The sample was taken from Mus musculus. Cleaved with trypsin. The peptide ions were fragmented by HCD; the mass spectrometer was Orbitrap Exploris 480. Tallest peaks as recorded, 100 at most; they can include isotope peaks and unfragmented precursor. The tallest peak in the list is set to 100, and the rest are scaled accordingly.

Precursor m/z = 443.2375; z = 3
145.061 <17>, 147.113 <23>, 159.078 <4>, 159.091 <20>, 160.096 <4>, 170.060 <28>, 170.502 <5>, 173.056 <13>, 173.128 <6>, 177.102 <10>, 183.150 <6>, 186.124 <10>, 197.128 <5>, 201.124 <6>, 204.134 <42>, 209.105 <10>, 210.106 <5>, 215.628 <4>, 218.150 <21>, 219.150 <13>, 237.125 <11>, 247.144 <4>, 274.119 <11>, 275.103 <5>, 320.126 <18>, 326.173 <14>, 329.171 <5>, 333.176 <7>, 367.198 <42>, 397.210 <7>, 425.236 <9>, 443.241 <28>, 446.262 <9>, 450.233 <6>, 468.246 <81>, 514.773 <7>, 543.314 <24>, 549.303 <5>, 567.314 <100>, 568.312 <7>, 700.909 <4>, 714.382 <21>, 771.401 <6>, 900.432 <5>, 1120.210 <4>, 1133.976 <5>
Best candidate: WLKDNQPLDAK
ID confidence: high
Other possibilities: n/a
PTMs: none
Chemical formula: C60H94N16O18
Calculated monoisotopic mass: 1326.6932 Da
Error: -1.9 ppm
Matched intensity: 22%
Bonds covered: 7 of 10
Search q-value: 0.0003
Neutral mass: 1326.691 Da
Order not fixed by the main ion series: W1-L2, K3-N5
Interpreted peaks:
y1: 147.113
imm W: 159.091
imm W+i: 160.096
y2-NH3: 201.124
y2: 218.150
b5²⁺: 329.171
y3: 333.176
precursor³⁺: 443.241
y4: 446.262
y9²⁺: 514.773
y5: 543.314
Likely co-fragmented peptide: DGFVTYGK/2 at m/z 443.72, with b2 173.056, y2 204.134, b3 320.126, y3 367.198, y4 468.246, y5 567.314, y6 714.382, y7 771.401